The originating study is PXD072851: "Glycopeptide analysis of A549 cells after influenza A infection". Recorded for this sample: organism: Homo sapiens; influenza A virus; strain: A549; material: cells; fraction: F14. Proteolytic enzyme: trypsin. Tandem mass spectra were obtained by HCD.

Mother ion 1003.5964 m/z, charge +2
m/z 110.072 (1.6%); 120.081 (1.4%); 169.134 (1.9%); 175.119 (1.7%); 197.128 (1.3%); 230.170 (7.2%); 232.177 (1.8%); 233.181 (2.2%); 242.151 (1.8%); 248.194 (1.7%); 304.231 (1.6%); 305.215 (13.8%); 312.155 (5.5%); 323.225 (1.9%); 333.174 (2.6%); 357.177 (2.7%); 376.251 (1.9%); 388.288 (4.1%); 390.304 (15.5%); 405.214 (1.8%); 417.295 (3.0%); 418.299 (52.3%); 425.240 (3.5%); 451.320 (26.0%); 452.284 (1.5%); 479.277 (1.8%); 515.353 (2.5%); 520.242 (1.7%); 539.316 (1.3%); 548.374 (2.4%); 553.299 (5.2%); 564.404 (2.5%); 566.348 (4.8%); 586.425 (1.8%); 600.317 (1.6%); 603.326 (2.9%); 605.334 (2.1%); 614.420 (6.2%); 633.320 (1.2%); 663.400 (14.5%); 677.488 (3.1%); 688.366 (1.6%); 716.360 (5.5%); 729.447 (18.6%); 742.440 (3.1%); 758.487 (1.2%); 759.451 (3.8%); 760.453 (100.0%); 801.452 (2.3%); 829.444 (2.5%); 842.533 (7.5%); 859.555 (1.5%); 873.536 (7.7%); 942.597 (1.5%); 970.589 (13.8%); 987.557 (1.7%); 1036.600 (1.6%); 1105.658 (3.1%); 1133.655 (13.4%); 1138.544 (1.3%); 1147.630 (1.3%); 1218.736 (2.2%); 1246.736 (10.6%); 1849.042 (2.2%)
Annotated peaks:
y1 451.320
y2 566.348
y3 663.400
y4 760.453
y5 873.536
y6 1036.600
b1 418.299
b2 515.353
b3 614.420
b4 729.447
b5 842.533
b6 970.589
b7 1133.655
b8 1246.736
y4-H2O 742.440
y7-NH3 1147.630
a1 390.304
a3 586.425
a6 942.597
a7 1105.658
a8 1218.736
int PV-CO 169.134
int PV 197.128
int LQ 242.151
int PVD 312.155
int DLQ 357.177
int LQY 405.214
int PVDL 425.240
int DLQY 520.242
int PVDLQ 553.299
int PVDLQY 716.360
tag ion 305.215
Hits: {"[TMTpro]-LPVDLQYLPPDK[TMTpro]": "99%"}
Molecular formula: C82[13C]14H154N16[15N]4O25
Calculated mass: 2005.1745 Da
Precursor error: +1.9 ppm
From protein: Protein HGH1 homolog (HGH1, Q9BTY7)
Protein positions: 266-277
Neutral mass: 2005.178 Da